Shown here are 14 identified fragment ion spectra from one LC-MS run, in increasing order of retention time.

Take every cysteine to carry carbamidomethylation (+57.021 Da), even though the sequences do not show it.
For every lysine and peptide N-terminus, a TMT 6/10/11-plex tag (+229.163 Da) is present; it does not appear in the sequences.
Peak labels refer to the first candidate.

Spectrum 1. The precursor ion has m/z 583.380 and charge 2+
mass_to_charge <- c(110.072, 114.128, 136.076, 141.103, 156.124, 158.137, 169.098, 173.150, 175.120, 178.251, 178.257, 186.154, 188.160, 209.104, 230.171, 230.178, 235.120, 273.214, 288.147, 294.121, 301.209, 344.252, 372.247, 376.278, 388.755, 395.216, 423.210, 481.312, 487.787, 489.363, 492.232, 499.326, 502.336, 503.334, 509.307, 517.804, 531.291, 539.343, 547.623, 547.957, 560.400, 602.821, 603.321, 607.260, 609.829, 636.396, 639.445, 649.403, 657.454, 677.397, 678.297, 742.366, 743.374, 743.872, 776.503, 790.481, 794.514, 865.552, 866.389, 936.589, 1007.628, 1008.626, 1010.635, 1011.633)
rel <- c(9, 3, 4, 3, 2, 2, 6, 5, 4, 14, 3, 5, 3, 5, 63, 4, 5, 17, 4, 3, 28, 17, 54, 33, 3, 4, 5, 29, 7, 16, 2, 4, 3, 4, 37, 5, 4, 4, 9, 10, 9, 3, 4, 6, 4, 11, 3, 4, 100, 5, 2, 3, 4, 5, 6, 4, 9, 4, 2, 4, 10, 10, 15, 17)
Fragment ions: 376.28 (y1); 489.36 (y2); 560.40 (y3); 657.45 (y4); 794.51 (y5); 865.55 (y6); 301.21 (b1); 372.25 (b2); 509.31 (b3); 677.40 (b5); 790.48 (b6); 639.45 (y4-H2O); 273.21 (a1); 344.25 (a2); 481.31 (a3); 649.40 (a5); 141.10 (internal-PA-CO); 169.10 (internal-PA); 209.10 (internal-AH); 235.12 (internal-HP); 110.07 (Imm-H); 230.17 (whole tag)
Best match: AAHPALK [confident]
Modified residues: only the fixed ones
Molecular formula: C48[13C]8H94N12[15N]2O12
Share of listed intensity explained: 67%
Bonds covered: 6 of 6
From protein: Stage 0 sporulation protein A homolog (Dhaf_0100, B8FY64)
Position in protein: 84-90
Neutral mass: 1164.745 Da

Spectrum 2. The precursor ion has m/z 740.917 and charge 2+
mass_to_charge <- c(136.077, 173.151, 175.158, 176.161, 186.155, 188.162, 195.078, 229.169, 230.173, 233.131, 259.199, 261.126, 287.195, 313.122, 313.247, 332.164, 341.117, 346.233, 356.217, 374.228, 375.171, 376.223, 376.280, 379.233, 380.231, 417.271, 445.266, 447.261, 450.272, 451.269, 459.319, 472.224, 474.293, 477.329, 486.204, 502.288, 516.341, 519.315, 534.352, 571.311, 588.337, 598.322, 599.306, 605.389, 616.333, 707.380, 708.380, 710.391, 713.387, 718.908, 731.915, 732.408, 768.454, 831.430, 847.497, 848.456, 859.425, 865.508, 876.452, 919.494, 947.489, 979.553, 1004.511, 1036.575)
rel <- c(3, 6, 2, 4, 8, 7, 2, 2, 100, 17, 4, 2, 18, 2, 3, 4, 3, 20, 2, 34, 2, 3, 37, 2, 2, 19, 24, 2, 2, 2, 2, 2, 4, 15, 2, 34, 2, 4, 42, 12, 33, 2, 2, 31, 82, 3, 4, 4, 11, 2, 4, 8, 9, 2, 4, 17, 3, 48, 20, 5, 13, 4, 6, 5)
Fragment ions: 376.28 (y1); 477.33 (y2); 534.35 (y3); 605.39 (y4); 768.45 (y5); 865.51 (y6); 979.55 (y7); 1036.58 (y8); 287.20 (b1); 374.23 (b2); 445.27 (b3); 502.29 (b4); 616.33 (b5); 713.39 (b6); 876.45 (b7); 947.49 (b8); 1004.51 (b9); 459.32 (y2-H2O); 516.34 (y3-H2O); 847.50 (y6-H2O); 356.22 (b2-H2O); 598.32 (b5-H2O); 599.31 (b5-NH3); 859.43 (b7-NH3); 259.20 (a1); 346.23 (a2); 417.27 (a3); 474.29 (a4); 588.34 (a5); 848.46 (a7); 919.49 (a8); 731.92 (precursor-H2O++); 732.41 (precursor-NH3++); 233.13 (internal-PY-CO); 261.13 (internal-PY); 332.16 (internal-PYA); 375.17 (internal-NPY); 136.08 (Imm-Y); 230.17 (whole tag)
Best match: GSAGNPYAGTK [confident]
Modified residues: only the fixed ones
Molecular formula: C59[13C]8H107N15[15N]2O20
Share of listed intensity explained: 89%
Bonds covered: 10 of 10
From protein: Rubrerythrin (Dhaf_2235, B8FSQ7)
Position in protein: 212-222
Neutral mass: 1479.819 Da

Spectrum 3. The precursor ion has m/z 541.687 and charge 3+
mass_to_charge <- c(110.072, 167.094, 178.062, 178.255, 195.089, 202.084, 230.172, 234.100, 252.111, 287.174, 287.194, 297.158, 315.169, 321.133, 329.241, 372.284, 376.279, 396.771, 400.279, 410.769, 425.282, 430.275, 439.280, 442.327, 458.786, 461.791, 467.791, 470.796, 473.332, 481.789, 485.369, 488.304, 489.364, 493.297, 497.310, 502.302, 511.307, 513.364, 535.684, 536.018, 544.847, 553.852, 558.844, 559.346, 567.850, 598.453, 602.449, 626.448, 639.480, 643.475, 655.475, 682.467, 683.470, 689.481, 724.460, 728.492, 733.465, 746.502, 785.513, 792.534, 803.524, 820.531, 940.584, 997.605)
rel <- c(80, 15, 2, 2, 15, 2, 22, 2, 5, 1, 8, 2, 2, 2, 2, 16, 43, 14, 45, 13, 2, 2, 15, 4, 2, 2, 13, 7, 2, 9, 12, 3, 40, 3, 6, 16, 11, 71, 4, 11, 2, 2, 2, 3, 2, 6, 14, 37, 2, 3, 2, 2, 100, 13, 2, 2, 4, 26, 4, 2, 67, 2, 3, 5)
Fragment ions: 376.28 (y1); 489.36 (y2); 602.45 (y3); 689.48 (y4); 746.50 (y5); 803.52 (y6); 940.58 (y7); 470.80 (y7++); 997.61 (y8); 287.19 (b1); 400.28 (b2); 513.36 (b3); 626.45 (b4); 683.47 (b5); 820.53 (b6); 410.77 (b6++); 439.28 (b7++); 467.79 (b8++); 511.31 (b9++); 567.85 (b10++); 728.49 (y5-H2O); 785.51 (y6-H2O); 461.79 (y7-H2O++); 430.28 (b7-H2O++); 458.79 (b8-H2O++); 502.30 (b9-H2O++); 558.84 (b10-H2O++); 372.28 (a2); 485.37 (a3); 598.45 (a4); 655.48 (a5); 792.53 (a6); 535.68 (precursor-H2O+++); 167.09 (internal-GH-CO); 195.09 (internal-GH); 202.08 (internal-GGS); 252.11 (internal-GHG); 315.17 (internal-GGSL); 110.07 (Imm-H); 230.17 (whole tag); 559.35 (b10-H2O++ M+1)
Best match: GIIIGHGGSLLK [confident]
Modified residues: only the fixed ones
Molecular formula: C69[13C]8H133N17[15N]2O18
Share of listed intensity explained: 90%
Bonds covered: 11 of 11
From protein: GTPase Era (era, B8FUL0)
Position in protein: 246-257
Neutral mass: 1622.039 Da

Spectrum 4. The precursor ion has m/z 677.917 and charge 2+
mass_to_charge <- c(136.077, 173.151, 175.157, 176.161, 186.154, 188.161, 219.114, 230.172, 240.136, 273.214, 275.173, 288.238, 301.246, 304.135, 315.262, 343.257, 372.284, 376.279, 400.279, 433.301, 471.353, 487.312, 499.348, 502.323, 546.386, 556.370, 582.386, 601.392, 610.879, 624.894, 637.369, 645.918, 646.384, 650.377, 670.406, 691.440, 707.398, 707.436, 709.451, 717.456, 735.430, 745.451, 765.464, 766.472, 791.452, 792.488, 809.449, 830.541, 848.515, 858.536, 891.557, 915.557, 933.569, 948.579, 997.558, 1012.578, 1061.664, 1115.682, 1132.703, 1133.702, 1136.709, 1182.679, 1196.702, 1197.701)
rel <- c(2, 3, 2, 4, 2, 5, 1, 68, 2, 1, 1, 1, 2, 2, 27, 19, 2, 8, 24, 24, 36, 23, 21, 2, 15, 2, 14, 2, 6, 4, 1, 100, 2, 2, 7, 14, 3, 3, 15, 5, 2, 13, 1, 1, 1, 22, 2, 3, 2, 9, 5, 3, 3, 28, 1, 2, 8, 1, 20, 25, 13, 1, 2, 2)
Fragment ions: 376.28 (y1); 433.30 (y2); 546.39 (y3); 709.45 (y4); 1012.58 (y7); 343.26 (b1); 400.28 (b2); 499.35 (b3); 646.38 (b4); 809.45 (b5); 691.44 (y4-H2O); 792.49 (y5-CH4SO); 891.56 (y6-CH4SO); 948.58 (y7-CH4SO); 582.39 (b4-CH4SO); 745.45 (b5-CH4SO); 858.54 (b6-CH4SO); 915.56 (b7-CH4SO); 315.26 (a1); 372.28 (a2); 471.35 (a3); 645.92 (precursor-CH4SO++); 304.14 (internal-GVM[+15.9949]); 136.08 (Imm-Y); 230.17 (whole tag)
Best match: IGVM[+15.9949]YLGK [confident]
Modified residues: oxidation on M4
Molecular formula: C57[13C]8H109N11[15N]2O15S
Share of listed intensity explained: 73%
Bonds covered: 7 of 7
From protein: Oligopeptide/dipeptide ABC transporter, ATPase subunit (Dhaf_3017, B8FZX9)
Position in protein: 225-232
Neutral mass: 1353.819 Da

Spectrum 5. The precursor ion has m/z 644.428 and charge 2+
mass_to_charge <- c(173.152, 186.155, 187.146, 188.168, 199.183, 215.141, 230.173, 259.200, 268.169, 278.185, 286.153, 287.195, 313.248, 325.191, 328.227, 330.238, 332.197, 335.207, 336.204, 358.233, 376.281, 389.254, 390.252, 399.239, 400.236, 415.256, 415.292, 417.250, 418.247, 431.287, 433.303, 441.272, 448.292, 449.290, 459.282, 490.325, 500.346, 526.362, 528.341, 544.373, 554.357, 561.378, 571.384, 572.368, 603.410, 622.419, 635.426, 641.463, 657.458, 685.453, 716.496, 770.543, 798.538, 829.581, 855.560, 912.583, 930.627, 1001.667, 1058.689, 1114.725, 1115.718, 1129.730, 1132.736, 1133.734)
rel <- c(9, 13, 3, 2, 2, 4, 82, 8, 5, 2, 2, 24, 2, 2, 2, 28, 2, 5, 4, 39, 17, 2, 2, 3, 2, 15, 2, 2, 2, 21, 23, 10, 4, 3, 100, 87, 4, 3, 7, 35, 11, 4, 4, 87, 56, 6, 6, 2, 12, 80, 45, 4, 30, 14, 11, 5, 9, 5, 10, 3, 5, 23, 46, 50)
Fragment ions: 376.28 (y1); 433.30 (y2); 490.33 (y3); 603.41 (y4); 716.50 (y5); 829.58 (y6); 415.29 (y6++); 930.63 (y7); 1001.67 (y8); 287.20 (b1); 358.23 (b2); 459.28 (b3); 572.37 (b4); 685.45 (b5); 798.54 (b6); 855.56 (b7); 912.58 (b8); 441.27 (b3-H2O); 554.36 (b4-H2O); 259.20 (a1); 330.24 (a2); 431.29 (a3); 544.37 (a4); 657.46 (a5); 770.54 (a6); 635.43 (precursor-H2O++); 187.15 (internal-TI-CO); 215.14 (internal-TI); 328.23 (internal-TIL); 230.17 (whole tag)
Best match: GATILLGGK [confident]
Modified residues: only the fixed ones
Molecular formula: C53[13C]8H108N12[15N]2O15
Share of listed intensity explained: 77%
Bonds covered: 8 of 8
From protein: Sulfite reductase, dissimilatory-type alpha subunit (Dhaf_0252, B8G0Q1)
Position in protein: 297-305
Neutral mass: 1286.841 Da

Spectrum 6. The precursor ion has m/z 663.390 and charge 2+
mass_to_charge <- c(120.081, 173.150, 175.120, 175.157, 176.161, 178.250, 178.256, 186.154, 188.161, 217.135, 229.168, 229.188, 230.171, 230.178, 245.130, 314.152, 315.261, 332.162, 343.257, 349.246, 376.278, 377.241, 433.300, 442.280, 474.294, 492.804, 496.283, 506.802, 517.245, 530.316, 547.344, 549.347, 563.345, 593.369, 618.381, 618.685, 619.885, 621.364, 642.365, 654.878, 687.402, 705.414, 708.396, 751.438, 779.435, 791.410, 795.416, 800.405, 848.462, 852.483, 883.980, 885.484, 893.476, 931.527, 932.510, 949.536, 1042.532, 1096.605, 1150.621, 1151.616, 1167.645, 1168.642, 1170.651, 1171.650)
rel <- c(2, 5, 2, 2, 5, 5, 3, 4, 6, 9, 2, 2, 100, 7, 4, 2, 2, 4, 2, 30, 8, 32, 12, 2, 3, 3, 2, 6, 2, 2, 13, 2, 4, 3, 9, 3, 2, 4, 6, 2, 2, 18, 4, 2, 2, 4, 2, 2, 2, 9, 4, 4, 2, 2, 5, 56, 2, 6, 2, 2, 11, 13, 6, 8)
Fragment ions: 376.28 (y1); 433.30 (y2); 547.34 (y3); 618.38 (y4); 705.41 (y5); 852.48 (y6); 949.54 (y7); 377.24 (b1); 474.29 (b2); 621.36 (b3); 708.40 (b4); 779.44 (b5); 893.48 (b6); 530.32 (y3-NH3); 687.40 (y5-H2O); 931.53 (y7-H2O); 932.51 (y7-NH3); 349.25 (a1); 593.37 (a3); 751.44 (a5); 654.88 (precursor-NH3++); 217.14 (internal-PF-CO); 245.13 (internal-PF); 314.15 (internal-PFS-H2O); 332.16 (internal-PFS); 517.25 (internal-PFSAN); 120.08 (Imm-F); 230.17 (whole tag)
Best match: FPFSANGK [confident]
Modified residues: only the fixed ones
Molecular formula: C57[13C]8H98N12[15N]2O15
Share of listed intensity explained: 70%
Bonds covered: 7 of 7
From protein: Dihydrolipoyl dehydrogenase (Dhaf_4074, B8FT67)
Position in protein: 374-381
Neutral mass: 1324.765 Da

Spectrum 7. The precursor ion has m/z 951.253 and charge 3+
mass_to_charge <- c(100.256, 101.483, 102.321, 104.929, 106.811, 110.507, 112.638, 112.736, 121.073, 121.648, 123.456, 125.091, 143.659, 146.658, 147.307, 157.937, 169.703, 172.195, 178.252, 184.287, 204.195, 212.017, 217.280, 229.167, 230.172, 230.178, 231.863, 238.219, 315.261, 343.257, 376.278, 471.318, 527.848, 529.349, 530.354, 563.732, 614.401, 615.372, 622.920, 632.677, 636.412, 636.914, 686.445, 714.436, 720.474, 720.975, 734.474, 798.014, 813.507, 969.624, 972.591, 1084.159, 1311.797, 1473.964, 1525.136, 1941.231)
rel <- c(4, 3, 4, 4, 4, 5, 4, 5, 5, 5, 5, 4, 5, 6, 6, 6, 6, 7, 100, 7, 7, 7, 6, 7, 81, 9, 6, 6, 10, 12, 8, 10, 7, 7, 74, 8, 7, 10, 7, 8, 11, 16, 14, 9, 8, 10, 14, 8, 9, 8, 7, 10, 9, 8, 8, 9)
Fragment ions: 376.28 (y1); 530.35 (y3); 686.45 (y5); 343.26 (b1); 471.32 (b3); 615.37 (b5); 714.44 (b6); 813.51 (b7); 636.41 (b9++); 734.47 (b11++); 315.26 (a1); 230.17 (whole tag); 636.91 (b9++ M+1)
Best match: IGAGSVVTKPVPSNTTVVGVPGK [fairly confident]
Modified residues: only the fixed ones
Molecular formula: C120[13C]12H226N29[15N]3O36
Share of listed intensity explained: 43%
Bonds covered: 10 of 22
From protein: Serine acetyltransferase (Dhaf_0397, B8G1U1)
Position in protein: 145-167
Neutral mass: 2850.737 Da

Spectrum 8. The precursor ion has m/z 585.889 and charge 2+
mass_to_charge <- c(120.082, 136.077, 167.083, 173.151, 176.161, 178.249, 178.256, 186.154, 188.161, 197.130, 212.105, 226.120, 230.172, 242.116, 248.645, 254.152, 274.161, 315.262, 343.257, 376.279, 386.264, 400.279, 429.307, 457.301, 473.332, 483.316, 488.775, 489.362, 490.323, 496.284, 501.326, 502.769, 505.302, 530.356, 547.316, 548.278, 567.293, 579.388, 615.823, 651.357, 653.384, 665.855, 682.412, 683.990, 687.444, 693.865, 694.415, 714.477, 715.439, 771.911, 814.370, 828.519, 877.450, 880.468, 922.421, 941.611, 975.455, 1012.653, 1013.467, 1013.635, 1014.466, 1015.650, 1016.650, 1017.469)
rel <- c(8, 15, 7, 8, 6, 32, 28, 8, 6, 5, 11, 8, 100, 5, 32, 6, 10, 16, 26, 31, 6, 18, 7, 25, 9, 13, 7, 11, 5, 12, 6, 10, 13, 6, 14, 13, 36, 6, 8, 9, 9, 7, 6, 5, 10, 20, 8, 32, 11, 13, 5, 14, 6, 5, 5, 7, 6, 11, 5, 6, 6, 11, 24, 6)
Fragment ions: 376.28 (y1); 489.36 (y2); 714.48 (y4); 386.26 (b2); 457.30 (b3); 682.41 (b5); 429.31 (a3); 230.17 (whole tag)
Best match: VGAQPLK [fairly confident]
Modified residues: only the fixed ones
Molecular formula: C48[13C]8H97N11[15N]2O13
Share of listed intensity explained: 26%
Bonds covered: 4 of 6
From protein: Nitroreductase (Dhaf_1183, B8G126)
Position in protein: 64-70
Neutral mass: 1169.763 Da

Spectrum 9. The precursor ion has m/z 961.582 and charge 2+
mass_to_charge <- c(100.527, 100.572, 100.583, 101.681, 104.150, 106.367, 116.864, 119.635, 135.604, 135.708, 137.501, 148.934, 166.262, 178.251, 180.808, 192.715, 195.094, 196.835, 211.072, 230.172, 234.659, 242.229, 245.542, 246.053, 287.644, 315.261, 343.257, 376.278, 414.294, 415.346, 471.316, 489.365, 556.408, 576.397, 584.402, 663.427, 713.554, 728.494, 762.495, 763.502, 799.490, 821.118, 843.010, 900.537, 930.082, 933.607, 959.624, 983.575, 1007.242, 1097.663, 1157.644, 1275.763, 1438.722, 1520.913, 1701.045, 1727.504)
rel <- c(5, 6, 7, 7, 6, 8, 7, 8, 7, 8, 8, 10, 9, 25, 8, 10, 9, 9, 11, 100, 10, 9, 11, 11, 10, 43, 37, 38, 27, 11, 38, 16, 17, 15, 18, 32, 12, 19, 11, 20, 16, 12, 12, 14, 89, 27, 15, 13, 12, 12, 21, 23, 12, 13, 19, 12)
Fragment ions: 376.28 (y1); 489.37 (y2); 576.40 (y3); 663.43 (y4); 762.50 (y5); 343.26 (b1); 414.29 (b2); 471.32 (b3); 584.40 (b4); 799.49 (b6); 900.54 (b7); 983.58 (b8-CH4SO); 315.26 (a1); 556.41 (a4); 230.17 (whole tag)
Best match: IAGITNTM[+15.9949]LVSSLK [confident]
Modified residues: oxidation on M8
Molecular formula: C79[13C]8H154N18[15N]2O25S
Share of listed intensity explained: 44%
Bonds covered: 11 of 13
From protein: Transcriptional regulator, HxlR family (Dhaf_0014, B8FXX8)
Position in protein: 58-71
Neutral mass: 1921.149 Da

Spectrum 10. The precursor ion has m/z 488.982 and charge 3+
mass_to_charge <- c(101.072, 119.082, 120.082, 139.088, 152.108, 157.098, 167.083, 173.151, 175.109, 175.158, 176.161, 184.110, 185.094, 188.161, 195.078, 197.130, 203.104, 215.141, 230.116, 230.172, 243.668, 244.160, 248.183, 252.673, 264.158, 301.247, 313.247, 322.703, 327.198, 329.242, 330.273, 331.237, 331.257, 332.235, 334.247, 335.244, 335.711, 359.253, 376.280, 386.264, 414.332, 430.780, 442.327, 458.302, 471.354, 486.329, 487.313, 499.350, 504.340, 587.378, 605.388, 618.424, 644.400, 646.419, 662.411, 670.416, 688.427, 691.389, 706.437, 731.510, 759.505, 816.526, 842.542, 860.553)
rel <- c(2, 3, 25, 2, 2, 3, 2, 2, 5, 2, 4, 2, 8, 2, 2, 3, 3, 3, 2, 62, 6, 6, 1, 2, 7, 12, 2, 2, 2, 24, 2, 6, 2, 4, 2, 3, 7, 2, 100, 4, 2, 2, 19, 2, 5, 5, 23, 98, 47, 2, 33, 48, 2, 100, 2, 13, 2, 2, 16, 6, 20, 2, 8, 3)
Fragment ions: 376.28 (y1); 504.34 (y2); 252.67 (y2++); 605.39 (y3); 706.44 (y4); 329.24 (b1); 442.33 (b2); 499.35 (b3); 646.42 (b4); 759.51 (b5); 860.55 (b6); 359.25 (y1-NH3); 486.33 (y2-H2O); 487.31 (y2-NH3); 244.16 (y2-NH3++); 587.38 (y3-H2O); 688.43 (y4-H2O); 842.54 (b6-H2O); 301.25 (a1); 414.33 (a2); 471.35 (a3); 618.42 (a4); 731.51 (a5); 175.11 (internal-TT-CO); 185.09 (internal-TT-H2O); 197.13 (internal-LT-H2O); 203.10 (internal-TT); 215.14 (internal-LT); 230.12 (internal-TQ); 101.07 (Imm-Q); 120.08 (Imm-F); 230.17 (whole tag)
Best match: VLGFLTTQK [confident]
Modified residues: only the fixed ones
Molecular formula: C63[13C]8H119N13[15N]2O17
Share of listed intensity explained: 87%
Bonds covered: 8 of 8
From protein: Riboflavin biosynthesis protein (Dhaf_3672, B8FR02)
Position in protein: 65-73
Neutral mass: 1463.924 Da

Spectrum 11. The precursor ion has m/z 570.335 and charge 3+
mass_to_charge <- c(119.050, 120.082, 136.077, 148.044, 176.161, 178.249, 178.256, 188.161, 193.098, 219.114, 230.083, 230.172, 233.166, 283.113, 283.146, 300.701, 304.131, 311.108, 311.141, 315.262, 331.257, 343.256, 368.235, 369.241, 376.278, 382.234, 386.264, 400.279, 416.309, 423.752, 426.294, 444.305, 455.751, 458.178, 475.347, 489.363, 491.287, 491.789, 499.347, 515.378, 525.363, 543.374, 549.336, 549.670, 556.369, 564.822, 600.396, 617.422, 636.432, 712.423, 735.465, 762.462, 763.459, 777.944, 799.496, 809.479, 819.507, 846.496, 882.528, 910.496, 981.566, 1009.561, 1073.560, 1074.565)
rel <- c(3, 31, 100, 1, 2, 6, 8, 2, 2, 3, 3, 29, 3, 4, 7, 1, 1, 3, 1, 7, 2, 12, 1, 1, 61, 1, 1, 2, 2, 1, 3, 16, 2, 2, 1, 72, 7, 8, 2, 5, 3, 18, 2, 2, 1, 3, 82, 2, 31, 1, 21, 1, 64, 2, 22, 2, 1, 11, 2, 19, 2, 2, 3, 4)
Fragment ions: 376.28 (y1); 489.36 (y2); 636.43 (y3); 799.50 (y4); 343.26 (b1); 444.31 (b2); 543.37 (b3); 600.40 (b4); 763.46 (b5); 910.50 (b6); 1073.56 (b7); 882.53 (y5-CH4SO); 426.29 (b2-H2O); 525.36 (b3-H2O); 846.50 (b6-CH4SO); 1009.56 (b7-CH4SO); 315.26 (a1); 416.31 (a2); 515.38 (a3); 735.47 (a5); 283.11 (internal-YM[+15.9949]-CO); 283.15 (internal-YF-CO); 311.11 (internal-YM[+15.9949]); 311.14 (internal-YF); 458.18 (internal-M[+15.9949]YF); 120.08 (Imm-F); 136.08 (Imm-Y); 230.17 (whole tag); 1074.57 (b7 M+1)
Best match: ITVGYM[+15.9949]YFLK [confident]
Modified residues: oxidation on M6
Molecular formula: C77[13C]8H131N13[15N]2O19S
Share of listed intensity explained: 88%
Bonds covered: 9 of 9
From protein: DNA-directed RNA polymerase subunit beta (rpoB, B8G1V8)
Position in protein: 932-941
Neutral mass: 1707.983 Da

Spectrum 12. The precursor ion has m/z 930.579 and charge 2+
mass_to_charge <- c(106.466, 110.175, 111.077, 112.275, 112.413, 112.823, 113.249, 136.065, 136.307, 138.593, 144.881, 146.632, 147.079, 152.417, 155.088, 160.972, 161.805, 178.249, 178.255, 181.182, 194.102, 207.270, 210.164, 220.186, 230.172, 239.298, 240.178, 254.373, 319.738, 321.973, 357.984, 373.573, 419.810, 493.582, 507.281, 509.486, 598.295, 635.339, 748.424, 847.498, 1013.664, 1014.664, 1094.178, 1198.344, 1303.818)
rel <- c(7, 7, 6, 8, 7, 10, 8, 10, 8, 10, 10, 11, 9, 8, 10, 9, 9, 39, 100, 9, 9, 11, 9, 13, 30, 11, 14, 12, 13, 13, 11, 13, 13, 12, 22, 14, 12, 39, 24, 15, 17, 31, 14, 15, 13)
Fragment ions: 1013.66 (y7); 507.28 (b2); 635.34 (b3); 748.42 (b4); 847.50 (b5); 230.17 (whole tag)
Best match: NYQLVPVSQLLK [fairly confident]
Modified residues: only the fixed ones
Molecular formula: C81[13C]8H148N18[15N]2O22
Share of listed intensity explained: 21%
Bonds covered: 4 of 11
From protein: Polysaccharide deacetylase (Dhaf_3012, B8FYW2)
Position in protein: 231-242
Neutral mass: 1859.143 Da

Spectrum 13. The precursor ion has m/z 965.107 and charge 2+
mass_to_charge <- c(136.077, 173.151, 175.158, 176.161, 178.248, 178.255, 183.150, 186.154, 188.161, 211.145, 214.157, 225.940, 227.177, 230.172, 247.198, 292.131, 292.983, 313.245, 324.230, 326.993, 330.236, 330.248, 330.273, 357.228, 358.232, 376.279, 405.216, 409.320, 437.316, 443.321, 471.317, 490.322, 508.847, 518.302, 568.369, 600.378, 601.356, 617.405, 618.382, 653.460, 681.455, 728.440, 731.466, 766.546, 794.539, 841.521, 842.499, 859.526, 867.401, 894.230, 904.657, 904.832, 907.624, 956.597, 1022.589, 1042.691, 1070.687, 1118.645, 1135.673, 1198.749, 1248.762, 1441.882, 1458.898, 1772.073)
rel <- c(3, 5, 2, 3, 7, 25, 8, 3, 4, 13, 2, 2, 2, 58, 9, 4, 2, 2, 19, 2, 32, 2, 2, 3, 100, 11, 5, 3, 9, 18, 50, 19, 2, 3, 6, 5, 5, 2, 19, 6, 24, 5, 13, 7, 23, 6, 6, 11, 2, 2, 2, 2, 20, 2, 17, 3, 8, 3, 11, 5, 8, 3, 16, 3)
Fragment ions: 376.28 (y1); 490.32 (y2); 618.38 (y3); 731.47 (y4); 859.53 (y5); 1022.59 (y6); 1135.67 (y7); 1248.76 (y8); 1458.90 (y10); 358.23 (b1); 471.32 (b2); 568.37 (b3); 681.46 (b4); 794.54 (b5); 907.62 (b6); 1070.69 (b7); 1198.75 (b8); 601.36 (y3-NH3); 842.50 (y5-NH3); 1118.65 (y7-NH3); 1441.88 (y10-NH3); 330.24 (a1); 443.32 (a2); 653.46 (a4); 766.55 (a5); 1042.69 (a7); 956.60 (precursor-NH3++); 183.15 (internal-LP-CO); 211.15 (internal-LP); 227.18 (internal-LL); 292.13 (internal-YQ); 324.23 (internal-LPL); 405.22 (internal-LYQ); 437.32 (internal-LPLL); 518.30 (internal-LLYQ); 600.38 (internal-PLLLY); 728.44 (internal-PLLLYQ); 136.08 (Imm-Y); 230.17 (whole tag)
Best match: QLPLLLYQIQNK [confident]
Modified residues: only the fixed ones
Molecular formula: C85[13C]8H155N19[15N]2O22
Share of listed intensity explained: 85%
Bonds covered: 11 of 11
From protein: Proline--tRNA ligase (proS, B8FR28)
Position in protein: 127-138
Neutral mass: 1928.199 Da

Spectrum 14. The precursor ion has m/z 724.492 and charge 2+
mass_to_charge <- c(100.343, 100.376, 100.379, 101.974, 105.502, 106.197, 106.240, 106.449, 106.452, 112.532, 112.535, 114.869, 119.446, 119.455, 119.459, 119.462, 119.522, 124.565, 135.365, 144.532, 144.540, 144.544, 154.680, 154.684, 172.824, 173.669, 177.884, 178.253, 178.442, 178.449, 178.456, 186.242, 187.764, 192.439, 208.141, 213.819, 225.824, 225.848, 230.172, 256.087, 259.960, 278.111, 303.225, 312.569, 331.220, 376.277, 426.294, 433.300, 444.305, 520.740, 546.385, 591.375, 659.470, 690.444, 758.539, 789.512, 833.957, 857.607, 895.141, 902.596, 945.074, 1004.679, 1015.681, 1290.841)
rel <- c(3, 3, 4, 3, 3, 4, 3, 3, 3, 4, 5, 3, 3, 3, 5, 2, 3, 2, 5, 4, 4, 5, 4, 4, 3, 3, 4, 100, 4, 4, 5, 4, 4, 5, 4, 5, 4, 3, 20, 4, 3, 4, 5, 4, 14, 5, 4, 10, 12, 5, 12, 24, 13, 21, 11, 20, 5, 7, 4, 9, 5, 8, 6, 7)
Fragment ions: 376.28 (y1); 433.30 (y2); 546.39 (y3); 659.47 (y4); 758.54 (y5); 857.61 (y6); 1004.68 (y7); 331.22 (b1); 444.31 (b2); 591.38 (b3); 690.44 (b4); 789.51 (b5); 902.60 (b6); 1015.68 (b7); 426.29 (b2-H2O); 303.23 (a1); 230.17 (whole tag)
Best match: TIFVVLLGK [confident]
Modified residues: only the fixed ones
Molecular formula: C65[13C]8H124N12[15N]2O15
Share of listed intensity explained: 42%
Bonds covered: 8 of 8
From protein: Undecaprenyl-phosphate galactose phosphotransferase (Dhaf_4500, B8FWK3)
Position in protein: 192-200
Neutral mass: 1446.969 Da

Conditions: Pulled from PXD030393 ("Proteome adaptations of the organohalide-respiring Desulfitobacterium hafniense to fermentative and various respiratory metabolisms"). The biological material was derived from Desulfitobacterium hafniense DCB-2. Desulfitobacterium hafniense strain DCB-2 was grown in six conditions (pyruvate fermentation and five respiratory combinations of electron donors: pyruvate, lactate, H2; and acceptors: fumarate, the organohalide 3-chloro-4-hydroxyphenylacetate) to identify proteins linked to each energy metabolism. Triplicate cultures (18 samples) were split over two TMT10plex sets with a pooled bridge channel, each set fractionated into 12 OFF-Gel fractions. Cleaved with trypsin. The measurements used Orbitrap Fusion Lumos as the mass spectrometer and HCD for fragmentation.